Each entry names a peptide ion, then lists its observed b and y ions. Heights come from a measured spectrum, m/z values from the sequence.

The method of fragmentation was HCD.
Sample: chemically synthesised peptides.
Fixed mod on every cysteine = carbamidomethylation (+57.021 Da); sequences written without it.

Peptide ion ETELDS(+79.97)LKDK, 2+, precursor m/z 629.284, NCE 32
147.1128|99.0 = y1
231.0975|61.0 = b2
262.1397|100.0 = y2
360.1401|30.0 = b3
390.2347|67.0 = y3
503.3188|18.0 = y4
785.3441|35.0 = y6
898.4282|42.0 = y7

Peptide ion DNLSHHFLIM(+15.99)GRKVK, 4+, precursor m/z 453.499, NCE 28
147.1128|17.0 = y1
230.0771|64.0 = b2
246.1812|2.0 = y2
294.2030|1.0 = y5++
343.1612|4.0 = b3
352.6592|3.0 = b6++
367.7207|3.0 = y6++
369.8951|3.0 = y9+++
415.5814|20.0 = y10+++
424.2628|16.0 = y7++
426.1934|3.0 = b7++
461.2677|49.0 = y11+++
480.8048|19.0 = y8++
482.7354|1.0 = b8++
490.2784|100.0 = y12+++
527.9731|85.0 = y13+++
554.3390|31.0 = y9++
555.6278|3.0 = b14+++
565.9874|13.0 = y14+++
587.3987|3.0 = y5
622.8685|42.0 = y10++
691.3979|7.0 = y11++
704.3110|3.0 = b6
734.4341|4.0 = y6
734.9139|6.0 = y12++
847.5182|3.0 = y7

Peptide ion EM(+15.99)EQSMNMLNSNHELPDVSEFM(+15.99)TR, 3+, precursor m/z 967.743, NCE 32
175.1190|15.0 = y1
276.1666|4.0 = y2
277.0853|32.0 = b2
406.1279|10.0 = b3
423.2020|5.0 = y3
549.2502|15.0 = y9++
570.2704|16.0 = y4
699.3130|7.0 = y5
738.8430|10.0 = y12++
786.3451|26.0 = y6
795.8645|5.0 = y13++
839.3805|6.0 = y14++
885.4135|29.0 = y7
896.4020|19.0 = y15++
952.9440|17.0 = y16++
1000.4404|7.0 = y8
1018.4642|13.0 = y17++
1075.4857|26.0 = y18++
1097.4932|100.0 = y9
1141.0060|20.0 = y19++
1184.5220|28.0 = y20++
1210.5773|27.0 = y10
1240.0142|13.0 = b21++
1248.5513|7.0 = y21++
1313.0725|10.0 = y22++
1339.6199|14.0 = y11
1476.6787|8.0 = y12

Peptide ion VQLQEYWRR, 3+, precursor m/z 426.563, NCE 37
175.1190|100.0 = y1
228.1343|26.0 = b2
259.1533|4.0 = y3++
331.2201|3.0 = y2
340.6850|38.0 = y4++
405.2063|13.0 = y5++
469.2356|33.0 = y6++
517.2994|4.0 = y3
525.7776|93.0 = y7++
589.8069|31.0 = y8++
680.3627|8.0 = y4
809.4053|8.0 = y5
937.4639|5.0 = y6

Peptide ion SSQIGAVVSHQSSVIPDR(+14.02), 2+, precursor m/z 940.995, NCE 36
189.1346|69.0 = y1
303.1299|26.0 = b3
401.2143|59.0 = y3
416.2140|5.0 = b4
514.2984|17.0 = y4
526.7778|7.0 = y9++
544.2725|17.0 = b6
570.2938|10.0 = y10++
619.8280|17.0 = y11++
643.3409|20.0 = b7
700.3988|18.0 = y6
787.4308|45.0 = y7
897.4789|7.0 = y17++
915.4894|42.0 = y8
1052.5483|39.0 = y9
1094.5588|6.0 = b11
1139.5803|100.0 = y10
1238.6488|71.0 = y11
1337.7172|28.0 = y12
1408.7543|9.0 = y13
1465.7758|56.0 = y14

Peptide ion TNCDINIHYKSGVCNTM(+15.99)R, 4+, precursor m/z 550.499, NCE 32
175.1190|35.4 = y1
212.1047|6.2 = y3++
216.0979|58.4 = b2
322.1544|10.8 = y2
349.1414|23.1 = y5++
423.2020|23.1 = y3
456.8764|21.5 = y11+++
532.5854|30.8 = y13+++
534.7499|26.1 = y9++
537.2449|40.0 = y4
570.2801|41.5 = y14+++
608.6224|41.5 = y15+++
616.2816|55.4 = y10++
630.2955|18.5 = b10++
661.9659|87.7 = y16+++
673.8115|4.6 = b11++
684.8110|100.0 = y11++
697.2756|44.6 = y5
699.9803|9.2 = y17+++
741.3530|29.2 = y12++
751.8564|10.8 = b13++
796.3440|16.9 = y6
798.3745|60.0 = y13++
853.3655|16.9 = y7
854.9165|26.1 = y14++
912.4300|32.3 = y15++
940.3975|26.1 = y8
1068.4924|10.8 = y9

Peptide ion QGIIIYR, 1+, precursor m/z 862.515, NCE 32
175.1190|72.0 = y1
186.0873|22.0 = b2
299.1714|100.0 = b3
338.1823|19.0 = y2
412.2554|62.0 = b4
451.2664|14.0 = y3

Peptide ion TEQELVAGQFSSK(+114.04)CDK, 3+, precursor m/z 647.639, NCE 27
147.1128|24.0 = y1
231.0975|68.0 = b2
262.1397|7.0 = y2
359.1561|21.0 = b3
419.6898|14.0 = y6++
422.1704|17.0 = y3
488.1987|17.0 = b4
493.2240|18.0 = y7++
585.7640|25.0 = y9++
601.2828|24.0 = b5
621.2826|70.0 = y10++
664.3083|20.0 = y4
670.8168|53.0 = y11++
700.3512|37.0 = b6
727.3588|30.0 = y12++
751.3403|35.0 = y5
771.3883|11.0 = b7
791.8801|35.0 = y13++
828.4098|9.0 = b8
838.3723|100.0 = y6
855.9094|42.0 = y14++
920.4307|8.0 = y15++
985.4407|87.0 = y7
1113.4994|8.0 = y8
1170.5208|55.0 = y9
1241.5579|48.0 = y10
1340.6263|12.0 = y11

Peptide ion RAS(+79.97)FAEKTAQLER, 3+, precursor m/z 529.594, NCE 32
175.1190|27.0 = y1
228.1455|9.0 = b2
304.1616|8.0 = y2
359.1981|5.0 = y6++
417.2456|23.0 = y3
423.2456|11.0 = y7++
523.2855|4.0 = y9++
545.3042|45.0 = y4
596.8196|6.0 = y10++
613.2494|15.0 = b5
616.3413|91.0 = y5
717.3890|100.0 = y6
742.2920|21.0 = b6
845.4839|15.0 = y7
974.5266|6.0 = y8

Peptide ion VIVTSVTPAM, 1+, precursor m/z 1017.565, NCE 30
213.1598|70.7 = b2
221.0954|6.5 = y2
312.2282|50.0 = b3
318.1482|100.0 = y3
413.2758|39.1 = b4
419.1959|76.1 = y4
500.3079|35.9 = b5
599.3763|17.4 = b6
700.4240|25.0 = b7
706.3440|6.5 = y7

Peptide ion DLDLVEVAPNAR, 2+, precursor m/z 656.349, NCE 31
175.1190|4.0 = y1
229.1183|28.0 = b2
246.1561|1.0 = y2
344.1452|88.0 = b3
528.2889|47.0 = y5
556.2977|11.0 = b5
627.3573|40.0 = y6
685.3403|7.0 = b6
756.3999|100.0 = y7
784.4087|2.0 = b7
855.4683|55.0 = y8
968.5524|8.0 = y9
1083.5793|8.0 = y10

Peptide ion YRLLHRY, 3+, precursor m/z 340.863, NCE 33
182.0812|9.9 = y1
238.1242|24.2 = y3++
294.6663|4.4 = y4++
320.1717|100.0 = b2
338.1823|38.5 = y2
429.2589|16.5 = y6++
433.2558|34.1 = b3
475.2412|79.1 = y3
546.3398|8.8 = b4
588.3253|14.3 = y4
701.4093|4.4 = y5